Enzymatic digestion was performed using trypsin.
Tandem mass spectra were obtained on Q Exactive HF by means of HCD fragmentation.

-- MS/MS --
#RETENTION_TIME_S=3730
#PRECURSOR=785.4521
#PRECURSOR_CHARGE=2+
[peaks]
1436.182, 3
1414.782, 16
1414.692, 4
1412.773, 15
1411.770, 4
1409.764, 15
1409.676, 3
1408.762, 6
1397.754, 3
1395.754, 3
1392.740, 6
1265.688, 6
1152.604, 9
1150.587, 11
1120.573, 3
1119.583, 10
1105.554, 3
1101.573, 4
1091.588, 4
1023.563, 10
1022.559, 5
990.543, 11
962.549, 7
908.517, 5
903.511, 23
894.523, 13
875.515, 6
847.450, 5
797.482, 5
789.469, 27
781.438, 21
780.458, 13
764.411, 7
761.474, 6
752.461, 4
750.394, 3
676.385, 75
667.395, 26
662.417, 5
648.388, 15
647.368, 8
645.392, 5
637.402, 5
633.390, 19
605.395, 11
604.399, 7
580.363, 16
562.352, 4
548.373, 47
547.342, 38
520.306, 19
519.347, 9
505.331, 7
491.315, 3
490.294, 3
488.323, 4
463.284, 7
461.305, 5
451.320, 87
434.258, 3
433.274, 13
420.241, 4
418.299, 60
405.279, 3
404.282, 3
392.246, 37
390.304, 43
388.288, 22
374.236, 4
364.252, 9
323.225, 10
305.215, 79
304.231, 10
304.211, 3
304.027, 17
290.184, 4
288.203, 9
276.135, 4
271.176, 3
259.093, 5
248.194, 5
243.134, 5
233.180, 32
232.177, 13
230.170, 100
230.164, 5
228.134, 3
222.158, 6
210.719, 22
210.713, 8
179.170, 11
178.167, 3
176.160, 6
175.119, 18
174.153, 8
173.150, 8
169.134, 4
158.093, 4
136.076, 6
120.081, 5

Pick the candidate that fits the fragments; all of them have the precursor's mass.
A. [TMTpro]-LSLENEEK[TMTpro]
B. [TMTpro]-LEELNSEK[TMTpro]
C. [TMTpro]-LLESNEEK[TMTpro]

[TMTpro]-LEELNSEK[TMTpro], candidate B. For the b and y ions, the match counts are 7 for A, 14 for B and 6 for C.

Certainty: 99%
Annotated peaks: 305.215 whole tag; 390.304 a1; 418.299 b1; 451.320 y1; 519.347 a2; 547.342 b2; 562.352 y2-H2O; 580.363 y2; 648.388 a3; 667.395 y3; 676.385 b3; 761.474 a4; 764.411 y4-NH3; 781.438 y4; 789.469 b4; 875.515 a5; 894.523 y5; 903.511 b5; 962.549 a6; 990.543 b6; 1023.563 y6; 1091.588 a7; 1101.573 b7-H2O; 1119.583 b7; 1152.604 y7